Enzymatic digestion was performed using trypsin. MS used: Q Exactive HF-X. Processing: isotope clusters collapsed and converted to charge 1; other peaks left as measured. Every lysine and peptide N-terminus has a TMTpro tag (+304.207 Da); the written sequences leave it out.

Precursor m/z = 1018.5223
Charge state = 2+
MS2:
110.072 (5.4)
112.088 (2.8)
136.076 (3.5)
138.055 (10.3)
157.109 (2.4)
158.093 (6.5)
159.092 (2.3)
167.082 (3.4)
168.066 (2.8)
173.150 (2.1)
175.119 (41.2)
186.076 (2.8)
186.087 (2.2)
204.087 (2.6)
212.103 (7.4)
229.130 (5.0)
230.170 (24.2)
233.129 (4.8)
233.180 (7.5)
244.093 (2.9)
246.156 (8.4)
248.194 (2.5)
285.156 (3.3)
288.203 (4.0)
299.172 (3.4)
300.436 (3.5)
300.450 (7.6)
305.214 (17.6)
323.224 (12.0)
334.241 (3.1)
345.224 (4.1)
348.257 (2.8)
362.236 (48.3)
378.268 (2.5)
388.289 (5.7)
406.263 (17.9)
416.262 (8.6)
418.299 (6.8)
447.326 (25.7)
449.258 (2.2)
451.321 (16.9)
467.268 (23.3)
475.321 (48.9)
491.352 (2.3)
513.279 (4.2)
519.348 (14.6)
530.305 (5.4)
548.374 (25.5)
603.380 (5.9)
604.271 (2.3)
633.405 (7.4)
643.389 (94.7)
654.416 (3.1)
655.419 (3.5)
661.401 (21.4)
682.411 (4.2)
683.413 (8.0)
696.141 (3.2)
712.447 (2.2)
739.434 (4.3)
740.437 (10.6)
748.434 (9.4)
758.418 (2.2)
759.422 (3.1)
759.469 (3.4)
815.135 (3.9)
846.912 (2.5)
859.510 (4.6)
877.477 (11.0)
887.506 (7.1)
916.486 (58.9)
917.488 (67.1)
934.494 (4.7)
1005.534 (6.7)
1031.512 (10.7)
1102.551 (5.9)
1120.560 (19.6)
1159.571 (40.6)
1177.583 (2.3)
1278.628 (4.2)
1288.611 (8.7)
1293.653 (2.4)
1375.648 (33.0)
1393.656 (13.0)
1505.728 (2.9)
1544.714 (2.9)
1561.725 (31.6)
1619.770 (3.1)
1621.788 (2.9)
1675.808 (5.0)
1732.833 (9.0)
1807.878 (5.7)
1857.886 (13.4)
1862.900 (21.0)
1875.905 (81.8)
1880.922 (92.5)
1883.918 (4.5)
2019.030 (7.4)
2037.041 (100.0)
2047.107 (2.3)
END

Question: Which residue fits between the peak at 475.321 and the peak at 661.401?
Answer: Spacing 186.080 -> tryptophan (W), residue mass 186.079.

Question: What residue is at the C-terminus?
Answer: Arginine (R)

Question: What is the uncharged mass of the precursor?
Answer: From (m/z − 1.00728) × 2 we get 2035.030 Da.

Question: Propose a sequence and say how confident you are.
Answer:
1. GIWSEGADGTDINAVAR, 0.99

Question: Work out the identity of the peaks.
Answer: 175.119 y1+, 246.156 y2+, 345.224 y3+, 416.262 y4+, 530.305 y5+, 643.389 y6+, 758.418 y7+, 916.486 y9+, 1031.512 y10+, 1102.551 y11+, 1159.571 y12+, 1288.611 y13+, 1375.648 y14+, 1561.725 y15+, 362.236 b1+, 475.321 b2+, 661.401 b3+, 748.434 b4+, 877.477 b5+, 934.494 b6+, 1005.534 b7+, 1120.560 b8+, 1177.583 b9+, 1278.628 b10+, 1393.656 b11+, 157.109 y1-H2O+, 158.093 y1-NH3+, 229.130 y2-NH3+, 513.279 y5-NH3+, 334.241 a1+, 447.326 a2+, 633.405 a3+, 186.087 NA internal, 244.093 GAD internal, 285.156 NAV internal, 299.172 INA internal, 112.088 imm(R-NH3), 159.092 imm(W), 305.214 whole tag, 917.488 y9+ iso1

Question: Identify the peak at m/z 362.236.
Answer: For m/z 362.236, the assignment is b1+: the first residue (G), charge 1+.

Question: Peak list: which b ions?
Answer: b1, b2, b3, b4, b5, b6, b7, b8, b9, b10 and b11.

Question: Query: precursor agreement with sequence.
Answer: Error in ppm: +0.3 (calculated m/z 1018.5220).